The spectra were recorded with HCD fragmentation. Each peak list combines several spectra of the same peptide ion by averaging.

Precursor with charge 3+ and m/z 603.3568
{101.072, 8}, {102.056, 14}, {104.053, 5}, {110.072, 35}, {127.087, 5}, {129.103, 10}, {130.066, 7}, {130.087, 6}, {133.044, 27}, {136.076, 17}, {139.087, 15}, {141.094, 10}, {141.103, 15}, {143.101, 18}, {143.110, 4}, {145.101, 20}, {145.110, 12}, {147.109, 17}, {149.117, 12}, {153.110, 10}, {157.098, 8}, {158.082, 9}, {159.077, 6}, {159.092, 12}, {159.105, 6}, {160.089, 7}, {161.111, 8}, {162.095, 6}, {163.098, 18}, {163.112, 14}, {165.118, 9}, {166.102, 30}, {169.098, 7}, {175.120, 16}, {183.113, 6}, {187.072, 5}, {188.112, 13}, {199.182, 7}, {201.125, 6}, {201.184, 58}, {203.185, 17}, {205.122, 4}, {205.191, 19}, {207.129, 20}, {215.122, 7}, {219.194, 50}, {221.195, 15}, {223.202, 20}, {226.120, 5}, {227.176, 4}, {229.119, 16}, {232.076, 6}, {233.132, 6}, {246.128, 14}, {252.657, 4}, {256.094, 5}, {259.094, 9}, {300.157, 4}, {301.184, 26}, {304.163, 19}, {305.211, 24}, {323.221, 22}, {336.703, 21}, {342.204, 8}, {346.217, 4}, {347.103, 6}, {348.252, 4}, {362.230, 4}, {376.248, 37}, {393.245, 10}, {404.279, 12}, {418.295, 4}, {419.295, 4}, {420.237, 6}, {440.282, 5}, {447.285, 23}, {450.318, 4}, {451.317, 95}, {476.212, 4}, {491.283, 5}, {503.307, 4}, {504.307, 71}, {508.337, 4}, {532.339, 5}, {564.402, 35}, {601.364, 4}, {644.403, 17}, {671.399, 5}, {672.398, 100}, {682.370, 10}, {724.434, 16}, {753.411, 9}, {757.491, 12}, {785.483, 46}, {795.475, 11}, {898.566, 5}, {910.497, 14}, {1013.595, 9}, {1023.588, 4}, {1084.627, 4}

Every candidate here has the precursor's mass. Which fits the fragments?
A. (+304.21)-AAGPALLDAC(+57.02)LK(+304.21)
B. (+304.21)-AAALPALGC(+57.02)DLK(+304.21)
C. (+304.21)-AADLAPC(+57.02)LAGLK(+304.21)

Select A ((+304.21)-AAGPALLDAC(+57.02)LK(+304.21)). Matched b and y ions per candidate: 15 for A, 5 for B and 4 for C.

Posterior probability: 0.99
Labelled peaks: 133.04: immonium C(cam), 226.12: int AGP, 300.16: int LDA, 305.21: whole tag, 342.20: int LLD, 347.10: int DAC(+57.02), 348.25: a1, 376.25: b1, 419.30: a2, 447.29: b2, 451.32: y1, 504.31: b3, 564.40: y2, 601.36: b4, 644.40: a5, 672.40: b5, 724.43: y3, 757.49: a6, 785.48: b6, 795.48: y4, 898.57: b7, 910.50: y5, 1013.60: b8, 1023.59: y6, 1084.63: b9